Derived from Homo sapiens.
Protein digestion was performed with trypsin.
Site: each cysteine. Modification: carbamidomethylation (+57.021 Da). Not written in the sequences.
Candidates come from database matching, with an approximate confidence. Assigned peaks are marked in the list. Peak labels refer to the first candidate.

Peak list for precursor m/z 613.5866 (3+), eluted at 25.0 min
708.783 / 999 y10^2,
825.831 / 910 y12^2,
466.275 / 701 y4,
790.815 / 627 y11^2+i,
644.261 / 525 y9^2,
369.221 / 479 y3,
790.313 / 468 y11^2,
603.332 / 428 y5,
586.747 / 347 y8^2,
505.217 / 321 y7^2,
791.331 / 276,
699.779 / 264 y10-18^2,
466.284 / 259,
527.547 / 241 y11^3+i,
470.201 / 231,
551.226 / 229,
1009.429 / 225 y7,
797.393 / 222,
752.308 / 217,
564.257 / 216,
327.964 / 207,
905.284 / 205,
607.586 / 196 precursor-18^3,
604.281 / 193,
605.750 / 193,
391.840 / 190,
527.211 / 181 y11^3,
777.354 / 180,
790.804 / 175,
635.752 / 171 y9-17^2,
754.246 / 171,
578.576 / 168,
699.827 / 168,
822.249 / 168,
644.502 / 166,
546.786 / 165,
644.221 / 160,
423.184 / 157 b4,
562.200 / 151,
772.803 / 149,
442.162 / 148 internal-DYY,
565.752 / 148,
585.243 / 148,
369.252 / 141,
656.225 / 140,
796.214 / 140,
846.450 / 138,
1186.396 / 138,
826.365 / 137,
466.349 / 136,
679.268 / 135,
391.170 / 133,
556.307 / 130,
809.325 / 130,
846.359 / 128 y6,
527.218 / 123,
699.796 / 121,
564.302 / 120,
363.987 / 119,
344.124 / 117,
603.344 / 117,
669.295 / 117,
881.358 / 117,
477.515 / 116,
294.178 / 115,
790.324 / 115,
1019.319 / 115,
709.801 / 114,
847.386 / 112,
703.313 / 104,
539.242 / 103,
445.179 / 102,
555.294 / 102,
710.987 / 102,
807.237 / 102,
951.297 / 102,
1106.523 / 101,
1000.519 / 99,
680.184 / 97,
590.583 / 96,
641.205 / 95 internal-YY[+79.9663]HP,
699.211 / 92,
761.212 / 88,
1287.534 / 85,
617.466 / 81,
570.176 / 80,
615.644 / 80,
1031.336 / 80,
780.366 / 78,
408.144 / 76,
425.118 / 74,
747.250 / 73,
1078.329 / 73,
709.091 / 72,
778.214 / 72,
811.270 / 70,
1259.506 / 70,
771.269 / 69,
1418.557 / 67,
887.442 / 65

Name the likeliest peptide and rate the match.
1) STAYEDYYY[+79.9663]HPPPR (0.95)